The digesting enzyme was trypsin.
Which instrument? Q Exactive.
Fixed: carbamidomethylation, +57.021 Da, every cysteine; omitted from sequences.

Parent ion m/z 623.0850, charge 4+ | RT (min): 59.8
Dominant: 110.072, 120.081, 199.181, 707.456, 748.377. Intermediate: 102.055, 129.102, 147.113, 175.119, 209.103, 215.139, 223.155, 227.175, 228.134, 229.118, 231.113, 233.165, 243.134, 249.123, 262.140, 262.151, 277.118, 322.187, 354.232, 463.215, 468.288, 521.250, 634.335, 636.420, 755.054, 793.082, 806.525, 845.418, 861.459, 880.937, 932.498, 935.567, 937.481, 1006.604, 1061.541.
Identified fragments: y1 +K (147.113), y2 +D (262.140), y4 +SN (463.215), y15(2+) (845.418), y16(2+) +A (880.937), y17(2+) +L (937.481), y20(3+) +EFI (755.054), b2 +II (227.175), y1-18 (129.102), a2 (199.181), internal LAH (322.187), imm. E (102.055), imm. H (110.072), imm. F (120.081)
Best match: IIEFILAHIAQEHNGLNLSNDK
Match confidence: 90%
Theoretical neutral mass: 2488.3074 Da | Share of listed intensity explained: 45% | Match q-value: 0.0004 | Order taken from the database: E3-I5, H8-L18, S19-N20